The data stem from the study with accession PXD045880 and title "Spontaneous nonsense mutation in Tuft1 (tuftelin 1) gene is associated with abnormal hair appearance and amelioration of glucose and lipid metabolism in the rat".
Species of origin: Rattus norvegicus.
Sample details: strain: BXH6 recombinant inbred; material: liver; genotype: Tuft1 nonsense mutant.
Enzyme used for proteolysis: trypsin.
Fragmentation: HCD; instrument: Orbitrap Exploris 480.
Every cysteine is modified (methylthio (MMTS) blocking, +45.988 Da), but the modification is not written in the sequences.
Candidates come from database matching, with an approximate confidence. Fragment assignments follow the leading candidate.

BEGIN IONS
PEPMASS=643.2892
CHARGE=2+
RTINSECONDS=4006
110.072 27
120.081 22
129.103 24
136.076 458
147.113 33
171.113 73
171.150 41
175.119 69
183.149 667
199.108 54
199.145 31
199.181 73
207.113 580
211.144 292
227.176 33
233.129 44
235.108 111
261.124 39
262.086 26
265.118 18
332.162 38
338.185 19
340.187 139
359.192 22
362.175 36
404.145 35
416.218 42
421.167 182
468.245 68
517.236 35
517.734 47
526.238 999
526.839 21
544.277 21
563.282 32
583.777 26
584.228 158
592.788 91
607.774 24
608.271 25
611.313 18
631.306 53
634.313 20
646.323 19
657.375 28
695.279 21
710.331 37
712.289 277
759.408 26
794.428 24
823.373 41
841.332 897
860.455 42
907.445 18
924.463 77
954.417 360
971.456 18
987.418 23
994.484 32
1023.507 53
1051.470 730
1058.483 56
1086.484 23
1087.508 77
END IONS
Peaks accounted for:
- imm Y, 136.08
- y1, 175.12
- internal-PI-CO, 183.15
- a2, 207.11
- internal-PI, 211.14
- internal-YP-CO, 233.13
- b2, 235.11
- internal-YP, 261.12
- b3, 332.16
- internal-PIE, 340.19
- y3-NH3, 404.15
- y3, 421.17
- internal-PIEQ, 468.25
- y8-H2O(2+), 517.24
- y8(2+), 526.24
- y4, 584.23
- y9(2+), 607.77
- y9(2+) M+1, 608.27
- internal-PIEQY, 631.31
- y5, 712.29
- y6, 841.33
- y7, 954.42
- y8, 1051.47
Sequence: AYPIEQYPCR
Confidence in the match: secure
Molecular formula: C57H84N14O16S2; Precursor error: +0.6 ppm; Share of listed intensity explained: 81%; Bond coverage: 8 of 9; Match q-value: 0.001; From protein: Urocanate hydratase (Uroc1, D3ZIC2); Protein positions: 87-96; Stretches of unproven order: P8-C9